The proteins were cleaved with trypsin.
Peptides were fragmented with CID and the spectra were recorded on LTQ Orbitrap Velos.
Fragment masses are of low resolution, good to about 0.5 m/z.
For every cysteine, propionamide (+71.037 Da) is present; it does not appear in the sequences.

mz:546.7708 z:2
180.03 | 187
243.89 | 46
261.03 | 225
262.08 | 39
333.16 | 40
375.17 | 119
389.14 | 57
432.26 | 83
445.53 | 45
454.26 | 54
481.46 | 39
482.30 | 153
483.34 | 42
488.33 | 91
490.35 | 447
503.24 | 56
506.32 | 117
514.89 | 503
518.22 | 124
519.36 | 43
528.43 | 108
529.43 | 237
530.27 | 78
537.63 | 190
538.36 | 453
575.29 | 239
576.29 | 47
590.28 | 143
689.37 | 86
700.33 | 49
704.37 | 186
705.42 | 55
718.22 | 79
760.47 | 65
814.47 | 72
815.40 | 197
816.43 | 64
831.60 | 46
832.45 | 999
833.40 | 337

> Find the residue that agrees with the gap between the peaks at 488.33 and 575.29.
Here the gap is 86.96, a match for serine (S) with its residue mass of 87.03.

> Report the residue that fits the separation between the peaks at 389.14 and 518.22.
They sit 129.08 apart, and that matches glutamate (E) (residue mass 129.04).

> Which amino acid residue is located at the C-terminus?
The residue is lysine (K).

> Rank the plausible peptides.
1) LM[Oxidation]QESLNNK, near certain

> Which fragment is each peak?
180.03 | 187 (?)
243.89 | 46 (?)
261.03 | 225 (b2+ or y2+)
262.08 | 39 (?)
333.16 | 40 (?)
375.17 | 119 (y3+)
389.14 | 57 (b3+)
432.26 | 83 (?)
445.53 | 45 (?)
454.26 | 54 (?)
481.46 | 39 (?)
482.30 | 153 (?)
483.34 | 42 (?)
488.33 | 91 (y4+)
490.35 | 447 (y8++)
503.24 | 56 (?)
506.32 | 117 (?)
514.89 | 503 (?)
518.22 | 124 (b4+)
519.36 | 43 (b4+ M+1)
528.43 | 108 (?)
529.43 | 237 (?)
530.27 | 78 (?)
537.63 | 190 (parent-H2O++)
538.36 | 453 (?)
575.29 | 239 (y5+)
576.29 | 47 (y5+ M+1)
590.28 | 143 (?)
689.37 | 86 (?)
700.33 | 49 (b6-H2O+)
704.37 | 186 (y6+)
705.42 | 55 (y6+ M+1)
718.22 | 79 (b6+)
760.47 | 65 (?)
814.47 | 72 (?)
815.40 | 197 (b7-NH3+ or y7-NH3+)
816.43 | 64 (?)
831.60 | 46 (?)
832.45 | 999 (y7+)
833.40 | 337 (y7+ M+1)

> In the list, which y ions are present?
y3, y4, y5, y6, y7 and y8.

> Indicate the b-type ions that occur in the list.
b3, b4 and b6.